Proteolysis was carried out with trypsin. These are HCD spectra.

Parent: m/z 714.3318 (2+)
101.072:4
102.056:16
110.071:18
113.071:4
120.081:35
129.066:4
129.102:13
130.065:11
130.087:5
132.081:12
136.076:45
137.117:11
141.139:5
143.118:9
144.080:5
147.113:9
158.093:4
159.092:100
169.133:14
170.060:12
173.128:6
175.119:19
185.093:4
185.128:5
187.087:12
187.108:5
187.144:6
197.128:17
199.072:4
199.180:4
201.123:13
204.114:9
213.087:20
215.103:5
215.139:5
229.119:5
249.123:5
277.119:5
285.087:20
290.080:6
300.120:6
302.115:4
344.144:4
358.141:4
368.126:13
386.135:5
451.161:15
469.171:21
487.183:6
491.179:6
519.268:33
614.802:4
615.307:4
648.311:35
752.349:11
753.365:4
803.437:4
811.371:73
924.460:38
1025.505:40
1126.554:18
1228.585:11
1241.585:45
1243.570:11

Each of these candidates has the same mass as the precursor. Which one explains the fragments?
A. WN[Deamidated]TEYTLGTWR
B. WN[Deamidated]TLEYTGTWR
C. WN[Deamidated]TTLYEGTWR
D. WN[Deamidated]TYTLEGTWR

It's C: WN[Deamidated]TTLYEGTWR. Counting the matched b and y ions gives 6 for A, 6 for B, 9 for C and 7 for D.

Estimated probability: 99%
Marked peaks:
imm E: 102.056
imm Y: 136.076
y1-NH3+: 158.093
imm W: 159.092
y1+: 175.119
int(TL-CO): 187.144
int(TL-H2O): 197.128
int(TL): 215.139
b2-NH3+: 285.087
b2+: 302.115
b3-NH3+: 386.135
b4-NH3+: 487.183
y4+: 519.268
y5+: 648.311
y6+: 811.371
y7+: 924.460
y8+: 1025.505
y9+: 1126.554
y10+: 1241.585